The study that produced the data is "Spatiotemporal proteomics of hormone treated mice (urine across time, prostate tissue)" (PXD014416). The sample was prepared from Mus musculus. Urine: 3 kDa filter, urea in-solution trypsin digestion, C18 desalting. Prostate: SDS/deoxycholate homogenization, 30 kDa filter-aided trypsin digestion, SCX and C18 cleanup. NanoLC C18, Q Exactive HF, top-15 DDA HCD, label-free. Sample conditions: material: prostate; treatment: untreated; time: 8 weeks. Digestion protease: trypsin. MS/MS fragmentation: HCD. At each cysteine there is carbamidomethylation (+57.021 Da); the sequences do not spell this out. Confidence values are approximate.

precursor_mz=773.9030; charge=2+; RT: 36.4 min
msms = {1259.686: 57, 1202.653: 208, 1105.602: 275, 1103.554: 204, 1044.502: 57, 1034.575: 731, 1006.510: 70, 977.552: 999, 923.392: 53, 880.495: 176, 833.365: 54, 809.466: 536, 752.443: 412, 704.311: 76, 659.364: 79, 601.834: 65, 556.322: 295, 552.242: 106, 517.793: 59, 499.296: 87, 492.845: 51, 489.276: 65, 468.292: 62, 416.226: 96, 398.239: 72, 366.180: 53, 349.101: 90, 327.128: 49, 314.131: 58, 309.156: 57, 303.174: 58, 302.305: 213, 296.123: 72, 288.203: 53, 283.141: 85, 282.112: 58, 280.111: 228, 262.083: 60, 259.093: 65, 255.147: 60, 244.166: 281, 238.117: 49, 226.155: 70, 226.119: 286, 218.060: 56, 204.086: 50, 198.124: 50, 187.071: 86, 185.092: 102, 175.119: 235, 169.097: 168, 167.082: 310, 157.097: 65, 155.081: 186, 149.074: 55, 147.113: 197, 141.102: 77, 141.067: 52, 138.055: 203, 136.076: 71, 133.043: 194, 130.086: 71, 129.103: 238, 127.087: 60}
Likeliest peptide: no peptide assigned